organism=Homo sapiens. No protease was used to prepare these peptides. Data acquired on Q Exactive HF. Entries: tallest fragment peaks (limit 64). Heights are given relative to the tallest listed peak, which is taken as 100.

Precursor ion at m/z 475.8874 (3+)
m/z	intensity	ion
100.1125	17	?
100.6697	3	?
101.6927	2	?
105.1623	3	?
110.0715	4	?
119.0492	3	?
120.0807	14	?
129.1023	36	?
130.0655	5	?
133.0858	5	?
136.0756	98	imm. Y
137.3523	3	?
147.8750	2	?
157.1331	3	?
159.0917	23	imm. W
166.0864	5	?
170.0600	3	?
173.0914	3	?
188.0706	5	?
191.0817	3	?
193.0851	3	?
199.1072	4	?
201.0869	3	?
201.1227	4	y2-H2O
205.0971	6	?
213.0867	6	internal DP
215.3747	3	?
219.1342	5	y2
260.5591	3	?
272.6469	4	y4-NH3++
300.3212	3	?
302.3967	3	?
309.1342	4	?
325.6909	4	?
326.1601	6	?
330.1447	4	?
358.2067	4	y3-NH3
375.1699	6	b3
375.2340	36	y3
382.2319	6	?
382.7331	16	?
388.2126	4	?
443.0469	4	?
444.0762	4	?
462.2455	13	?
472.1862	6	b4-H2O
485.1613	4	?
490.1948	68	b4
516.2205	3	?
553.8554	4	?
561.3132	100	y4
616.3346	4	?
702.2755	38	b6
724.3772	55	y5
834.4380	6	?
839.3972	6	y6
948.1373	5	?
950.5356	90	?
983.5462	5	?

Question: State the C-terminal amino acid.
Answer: Valine [V].

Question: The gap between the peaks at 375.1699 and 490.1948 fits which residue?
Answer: The difference is 115.0249, which corresponds to aspartate (D), residue mass 115.0269.

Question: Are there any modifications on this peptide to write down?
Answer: No, there is none to report.

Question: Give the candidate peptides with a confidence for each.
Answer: KMDDPDYWRTV
Probability correct: 99%

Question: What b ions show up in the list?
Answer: b3, b4 and b6.

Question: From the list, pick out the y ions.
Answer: y2, y3, y4, y5 and y6.

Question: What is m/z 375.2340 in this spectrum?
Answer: Ion y3 is the peak at m/z 375.2340: the last 3 residues (RTV), charge 1+.

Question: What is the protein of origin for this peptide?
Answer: Ribosome biogenesis protein BOP1 (BOP1, Q14137), residues 175 to 185.